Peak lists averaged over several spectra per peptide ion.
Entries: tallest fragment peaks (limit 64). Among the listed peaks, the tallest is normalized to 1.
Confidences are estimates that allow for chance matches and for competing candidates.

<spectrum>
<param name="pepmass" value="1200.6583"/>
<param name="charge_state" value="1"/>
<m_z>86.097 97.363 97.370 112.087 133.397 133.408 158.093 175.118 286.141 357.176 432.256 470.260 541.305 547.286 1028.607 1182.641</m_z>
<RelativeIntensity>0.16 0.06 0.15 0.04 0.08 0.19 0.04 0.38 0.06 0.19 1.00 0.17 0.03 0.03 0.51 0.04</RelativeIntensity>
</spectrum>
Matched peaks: 86.097 [Imm-L/I], 112.087 [Imm-R-NH3], 175.118 [y1], 286.141 [b3], 357.176 [b4], 432.256 [y4], 470.260 [b5], 547.286 [y5], 1028.607 [y10], 1182.641 [precursor-H2O]
Potential peptides:
1. GDIAILADSGIR (confidence 99%)
PTMs: none
Calculated mass: 1199.6510 Da
Source protein: L-lactate dehydrogenase (lldD, P33232)
Protein positions: 299-310
Residues whose order the peaks leave open: G1-D2, L6-A7, S9-I11

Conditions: The sample derives from Escherichia coli. Fragmentation used: HCD.